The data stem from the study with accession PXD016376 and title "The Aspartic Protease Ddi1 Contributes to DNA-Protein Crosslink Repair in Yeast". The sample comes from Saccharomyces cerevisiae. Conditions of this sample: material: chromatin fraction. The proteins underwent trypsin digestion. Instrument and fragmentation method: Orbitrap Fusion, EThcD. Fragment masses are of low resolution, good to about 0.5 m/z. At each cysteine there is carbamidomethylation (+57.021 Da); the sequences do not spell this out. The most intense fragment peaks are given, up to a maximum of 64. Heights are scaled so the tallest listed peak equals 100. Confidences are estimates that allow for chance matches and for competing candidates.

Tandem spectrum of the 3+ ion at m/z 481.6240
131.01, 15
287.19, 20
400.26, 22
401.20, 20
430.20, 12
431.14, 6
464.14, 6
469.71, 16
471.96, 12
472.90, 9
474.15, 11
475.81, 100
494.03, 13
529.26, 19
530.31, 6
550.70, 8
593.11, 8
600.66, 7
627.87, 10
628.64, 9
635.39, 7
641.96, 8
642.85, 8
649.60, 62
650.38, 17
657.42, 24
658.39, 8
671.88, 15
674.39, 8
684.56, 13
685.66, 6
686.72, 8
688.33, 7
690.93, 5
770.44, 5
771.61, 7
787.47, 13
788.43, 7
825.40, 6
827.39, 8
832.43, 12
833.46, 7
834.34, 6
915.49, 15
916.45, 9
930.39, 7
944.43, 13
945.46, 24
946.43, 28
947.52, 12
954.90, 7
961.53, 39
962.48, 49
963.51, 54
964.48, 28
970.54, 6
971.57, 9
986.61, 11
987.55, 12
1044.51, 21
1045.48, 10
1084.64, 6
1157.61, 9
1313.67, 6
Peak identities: 986.61 is y8, 494.03 is y8²⁺, 131.01 is z1, 287.19 is z2, 400.26 is z3, 529.26 is z4, 970.54 is z8, 649.60 is z11²⁺, 474.15 is c4, 674.39 is c6, 787.47 is c7, 915.49 is c8, 1044.51 is c9, 1157.61 is c10, 475.81 is precursor-H2O³⁺
Rank 1: ELTLTVLQELRK (99%)
Modifications: none
Chemical formula: C64H115N17O20
Error: -0.2 ppm
Share of listed intensity explained: 36%
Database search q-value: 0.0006
Order taken from the database: L2-L4, T5-V6